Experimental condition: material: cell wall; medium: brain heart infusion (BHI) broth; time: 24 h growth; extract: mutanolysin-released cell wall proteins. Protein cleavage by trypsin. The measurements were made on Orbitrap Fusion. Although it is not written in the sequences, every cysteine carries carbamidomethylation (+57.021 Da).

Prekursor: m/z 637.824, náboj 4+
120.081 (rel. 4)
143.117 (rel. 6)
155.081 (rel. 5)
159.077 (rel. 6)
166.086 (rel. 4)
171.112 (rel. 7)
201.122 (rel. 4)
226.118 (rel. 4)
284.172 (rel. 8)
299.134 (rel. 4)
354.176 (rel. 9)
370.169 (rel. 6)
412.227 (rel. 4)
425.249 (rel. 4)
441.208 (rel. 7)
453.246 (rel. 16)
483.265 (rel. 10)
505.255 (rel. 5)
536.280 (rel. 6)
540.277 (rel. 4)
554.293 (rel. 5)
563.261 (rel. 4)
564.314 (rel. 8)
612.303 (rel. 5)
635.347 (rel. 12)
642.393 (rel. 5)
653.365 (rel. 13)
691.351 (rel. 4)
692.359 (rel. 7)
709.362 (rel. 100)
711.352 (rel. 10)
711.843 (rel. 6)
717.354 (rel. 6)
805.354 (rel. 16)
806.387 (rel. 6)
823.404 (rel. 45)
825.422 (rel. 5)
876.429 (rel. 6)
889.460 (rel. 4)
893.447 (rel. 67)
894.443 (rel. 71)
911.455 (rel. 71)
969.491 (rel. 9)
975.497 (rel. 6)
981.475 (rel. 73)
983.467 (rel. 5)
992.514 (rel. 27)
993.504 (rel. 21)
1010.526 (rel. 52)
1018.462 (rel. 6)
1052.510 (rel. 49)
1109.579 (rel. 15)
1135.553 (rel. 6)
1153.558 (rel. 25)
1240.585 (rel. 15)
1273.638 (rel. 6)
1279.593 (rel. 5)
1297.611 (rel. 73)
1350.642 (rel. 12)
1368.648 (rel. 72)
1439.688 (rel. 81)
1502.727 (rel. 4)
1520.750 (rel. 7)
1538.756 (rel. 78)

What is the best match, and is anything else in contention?
GPAGAVTVGNSVVAAGSTASANPEAQHK
ID confidence: strong
Runners-up: PGAGAVTVGNSVVAAGSTASANPEAQHK (very weak)

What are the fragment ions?
143.117 → int. AV-CO
155.081 → b2
159.077 → int. AS
171.112 → int. AV
201.122 → int. VT
226.118 → b3
284.172 → y2
354.176 → b5
370.169 → int. SANP
412.227 → y3
425.249 → a6
453.246 → b6
483.265 → y4
536.280 → b7-H2O
554.293 → b7
563.261 → int. PEAQH
612.303 → y5
635.347 → b8-H2O
653.365 → b8
691.351 → y6-H2O
709.362 → y6
711.843 → y15-NH3^2
806.387 → y7-NH3
823.404 → y7
876.429 → y8-H2O
893.447 → b11-H2O
894.443 → y8
911.455 → b11
981.475 → y9
992.514 → b12-H2O
993.504 → b12-NH3
1010.526 → b12
1052.510 → y10
1109.579 → b13
1135.553 → y11-H2O
1153.558 → y11
1240.585 → y12
1279.593 → y13-H2O
1297.611 → y13
1350.642 → y14-H2O
1368.648 → y14
1439.688 → y15
1520.750 → y16-H2O
1538.756 → y16

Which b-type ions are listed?
b2, b3, b5, b6, b7, b8, b11, b12 and b13.